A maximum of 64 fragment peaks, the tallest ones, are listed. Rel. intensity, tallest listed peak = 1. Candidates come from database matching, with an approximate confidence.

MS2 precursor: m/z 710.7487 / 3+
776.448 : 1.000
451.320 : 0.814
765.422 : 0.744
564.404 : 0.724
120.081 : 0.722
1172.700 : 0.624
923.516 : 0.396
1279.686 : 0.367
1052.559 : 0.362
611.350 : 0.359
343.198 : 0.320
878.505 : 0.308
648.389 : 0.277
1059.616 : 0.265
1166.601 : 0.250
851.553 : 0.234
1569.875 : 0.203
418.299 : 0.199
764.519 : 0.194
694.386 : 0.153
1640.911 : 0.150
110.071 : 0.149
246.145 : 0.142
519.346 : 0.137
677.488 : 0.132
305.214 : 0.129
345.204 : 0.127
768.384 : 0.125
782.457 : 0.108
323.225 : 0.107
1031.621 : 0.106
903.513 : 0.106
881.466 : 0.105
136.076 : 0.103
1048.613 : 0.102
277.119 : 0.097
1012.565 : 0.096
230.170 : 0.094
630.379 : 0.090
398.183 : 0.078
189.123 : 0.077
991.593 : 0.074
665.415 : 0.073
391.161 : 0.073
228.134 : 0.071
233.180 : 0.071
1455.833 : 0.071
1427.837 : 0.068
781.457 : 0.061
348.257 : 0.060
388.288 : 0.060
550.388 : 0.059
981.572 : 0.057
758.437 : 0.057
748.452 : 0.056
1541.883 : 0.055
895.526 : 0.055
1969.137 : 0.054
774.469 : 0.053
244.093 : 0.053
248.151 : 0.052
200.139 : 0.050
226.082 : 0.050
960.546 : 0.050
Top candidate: (tmtpro)-ITEQFENLSSILK(tmtpro)
Conf.: 99%
Could also be: none in contention
PTMs: a TMTpro tag on the N-terminus and a TMTpro tag on K13
Formula: C84[13C]14H162N18[15N]4O29
Monoisotopic mass: 2129.2229 Da
Explained intensity: 54%
Bond coverage: 12 of 12
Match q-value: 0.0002
Precursor neutral mass: 2129.224 Da
Annotation: 120.081 (Imm-F), 200.139 (internal NL-28), 226.082 (internal EN-18), 228.134 (internal NL), 244.093 (internal EN), 277.119 (internal FE), 305.214 (whole tag), 391.161 (internal FEN), 418.299 (b1), 451.320 (y1), 519.346 (b2), 564.404 (y2), 630.379 (b3-18), 648.389 (b3), 677.488 (y3), 748.452 (a4), 758.437 (b4-18), 764.519 (y4), 776.448 (b4), 851.553 (y5), 895.526 (a5), 923.516 (b5), 1052.559 (b6), 1166.601 (b7), 1279.686 (b8)

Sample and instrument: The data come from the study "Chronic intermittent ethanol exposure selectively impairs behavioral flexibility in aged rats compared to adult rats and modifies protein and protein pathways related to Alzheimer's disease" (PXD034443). Sample from Rattus norvegicus. Sample conditions: material: hippocampus; time: aged (70 weeks old at start); tmt mix: ethanol gavage and water gavage rats; fraction: 11. Digestion of the proteins employed trypsin. Spectrometer: Q Exactive HF.